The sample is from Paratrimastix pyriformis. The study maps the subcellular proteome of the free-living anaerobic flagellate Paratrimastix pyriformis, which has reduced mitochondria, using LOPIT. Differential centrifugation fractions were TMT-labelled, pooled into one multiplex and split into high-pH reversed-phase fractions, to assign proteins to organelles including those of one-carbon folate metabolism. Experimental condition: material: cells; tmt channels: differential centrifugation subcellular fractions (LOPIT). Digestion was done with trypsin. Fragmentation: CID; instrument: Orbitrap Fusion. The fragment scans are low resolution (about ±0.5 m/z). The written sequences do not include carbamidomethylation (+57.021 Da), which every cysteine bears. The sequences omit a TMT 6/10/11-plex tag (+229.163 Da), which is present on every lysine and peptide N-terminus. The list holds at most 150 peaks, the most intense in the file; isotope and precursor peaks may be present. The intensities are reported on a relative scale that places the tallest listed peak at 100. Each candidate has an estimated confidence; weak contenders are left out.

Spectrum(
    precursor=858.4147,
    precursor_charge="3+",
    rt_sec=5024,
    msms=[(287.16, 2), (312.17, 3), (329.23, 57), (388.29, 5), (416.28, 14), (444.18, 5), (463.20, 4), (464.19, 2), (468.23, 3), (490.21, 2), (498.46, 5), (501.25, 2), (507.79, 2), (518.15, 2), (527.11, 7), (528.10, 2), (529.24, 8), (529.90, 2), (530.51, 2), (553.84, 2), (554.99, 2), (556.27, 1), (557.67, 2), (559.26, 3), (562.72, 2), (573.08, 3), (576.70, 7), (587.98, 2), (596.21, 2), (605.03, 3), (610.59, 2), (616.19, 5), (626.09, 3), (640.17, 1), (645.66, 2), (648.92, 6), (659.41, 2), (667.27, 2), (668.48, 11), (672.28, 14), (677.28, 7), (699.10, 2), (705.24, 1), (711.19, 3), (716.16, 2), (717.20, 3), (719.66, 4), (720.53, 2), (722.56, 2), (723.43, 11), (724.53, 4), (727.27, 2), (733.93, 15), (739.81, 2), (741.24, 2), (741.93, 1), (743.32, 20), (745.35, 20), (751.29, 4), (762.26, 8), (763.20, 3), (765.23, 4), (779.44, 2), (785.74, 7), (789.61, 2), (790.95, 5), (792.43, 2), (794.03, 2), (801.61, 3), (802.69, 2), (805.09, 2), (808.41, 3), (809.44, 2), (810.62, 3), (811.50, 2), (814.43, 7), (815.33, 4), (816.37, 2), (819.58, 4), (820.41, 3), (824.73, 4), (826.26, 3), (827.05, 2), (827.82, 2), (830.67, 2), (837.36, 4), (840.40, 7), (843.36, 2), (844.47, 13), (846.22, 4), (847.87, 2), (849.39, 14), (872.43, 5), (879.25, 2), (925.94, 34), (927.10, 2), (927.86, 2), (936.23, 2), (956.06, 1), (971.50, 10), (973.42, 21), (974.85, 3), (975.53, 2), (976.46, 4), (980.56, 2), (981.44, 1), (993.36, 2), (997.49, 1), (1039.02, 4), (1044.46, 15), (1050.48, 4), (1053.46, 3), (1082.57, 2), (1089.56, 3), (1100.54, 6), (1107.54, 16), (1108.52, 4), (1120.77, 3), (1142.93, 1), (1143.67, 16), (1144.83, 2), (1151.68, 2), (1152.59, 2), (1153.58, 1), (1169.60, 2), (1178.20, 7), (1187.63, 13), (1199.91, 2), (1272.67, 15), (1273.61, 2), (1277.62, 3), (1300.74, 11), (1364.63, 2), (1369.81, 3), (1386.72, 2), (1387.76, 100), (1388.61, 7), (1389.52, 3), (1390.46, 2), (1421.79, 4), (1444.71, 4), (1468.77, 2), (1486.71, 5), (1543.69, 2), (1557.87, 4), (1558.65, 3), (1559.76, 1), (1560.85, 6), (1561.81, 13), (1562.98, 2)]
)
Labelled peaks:
723.43,y6+
1050.48,y10+
1107.54,y11+
1277.62,y13+
1364.63,y14+
1421.79,y15+
468.23,b2+
1152.59,b9+
733.93,b13++
790.95,b15++
819.58,b16++
925.94,b18++
1039.02,b20++
1178.20,b22++
1044.46,y22-H2O++
668.48,b12-H2O++ or a4+
724.53,y6+ 13C
1108.52,y11+ 13C
1153.58,b9+ 13C
Peptide call: HTPMDNAGVGSGIGGGGRPEYN(+0.98)SI
Confidence: 95%
Monoisotopic mass: 2572.2179 Da | Explained intensity: 18% | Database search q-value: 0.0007 | Protein match: RRM domain-containing protein (PAPYR_10879, A0ABQ8U8U7) | Protein positions: 767-790 | Species: Paratrimastix pyriformis | Precursor neutral mass: 2572.222 Da | Order not fixed by the main ion series: H1-T2, P3-V9, G12-I13, G17-R18, P19-E20, Y21-N22, S23-I24